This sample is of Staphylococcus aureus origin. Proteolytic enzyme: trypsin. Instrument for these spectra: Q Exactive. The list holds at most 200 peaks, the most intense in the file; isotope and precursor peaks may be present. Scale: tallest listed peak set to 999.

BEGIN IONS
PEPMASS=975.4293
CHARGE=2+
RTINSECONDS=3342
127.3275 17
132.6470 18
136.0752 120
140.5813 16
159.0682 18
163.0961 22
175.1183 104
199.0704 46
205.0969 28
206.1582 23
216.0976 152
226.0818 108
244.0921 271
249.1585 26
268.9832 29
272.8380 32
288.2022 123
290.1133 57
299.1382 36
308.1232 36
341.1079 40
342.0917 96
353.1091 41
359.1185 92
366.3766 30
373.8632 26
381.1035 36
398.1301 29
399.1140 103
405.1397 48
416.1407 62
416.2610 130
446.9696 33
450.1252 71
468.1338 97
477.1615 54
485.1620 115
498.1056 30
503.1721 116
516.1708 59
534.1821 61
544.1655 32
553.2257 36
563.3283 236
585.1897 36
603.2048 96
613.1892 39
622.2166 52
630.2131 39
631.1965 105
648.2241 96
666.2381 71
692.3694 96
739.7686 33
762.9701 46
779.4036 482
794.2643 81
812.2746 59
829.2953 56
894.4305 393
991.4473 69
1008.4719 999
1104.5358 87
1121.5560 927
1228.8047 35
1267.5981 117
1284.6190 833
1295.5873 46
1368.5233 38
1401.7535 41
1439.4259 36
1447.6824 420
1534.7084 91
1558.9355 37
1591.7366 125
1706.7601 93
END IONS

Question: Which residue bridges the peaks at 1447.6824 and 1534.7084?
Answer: Subtraction gives 87.0260, which matches the residue mass of serine (S) (87.0320).

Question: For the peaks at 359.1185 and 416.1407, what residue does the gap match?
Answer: Spacing 57.0222 -> glycine (G), residue mass 57.0215.

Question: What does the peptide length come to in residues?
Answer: Peptide length = 16 residues.

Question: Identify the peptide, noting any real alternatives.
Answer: NEDGSYYLNDSEFQLR
P(correct): 99%

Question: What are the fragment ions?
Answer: y1 at 175.1183, y2 at 288.2022, y3 at 416.2610, y4 at 563.3283, y5 at 692.3694, y6 at 779.4036, y7 at 894.4305, y8 at 1008.4719, y9 at 1121.5560, y10 at 1284.6190, y11 at 1447.6824, y12 at 1534.7084, y13 at 1591.7366, y14 at 1706.7601, b2 at 244.0921, b3 at 359.1185, b4 at 416.1407, b5 at 503.1721, b6 at 666.2381, b7 at 829.2953, y8-NH3 at 991.4473, y9-NH3 at 1104.5358, y10-NH3 at 1267.5981, b2-H2O at 226.0818, b3-H2O at 341.1079, b3-NH3 at 342.0917, b4-H2O at 398.1301, b4-NH3 at 399.1140, b5-H2O at 485.1620, b6-H2O at 648.2241, b7-NH3 at 812.2746, a2 at 216.0976, internal GSY-H2O at 290.1133, internal GSY at 308.1232, immonium Y at 136.0752

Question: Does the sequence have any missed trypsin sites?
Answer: There are none.

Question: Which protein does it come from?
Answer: FMN-dependent NADPH-azoreductase (azo1, Q50H63), residues 152 to 167 (not unique: other genes encoding it, 1).

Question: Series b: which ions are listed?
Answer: b2, b3, b4, b5, b6 and b7.

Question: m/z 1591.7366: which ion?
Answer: The ion y13 gives the peak at m/z 1591.7366; it corresponds to the last 13 residues (GSYYLNDSEFQLR), charge 1+.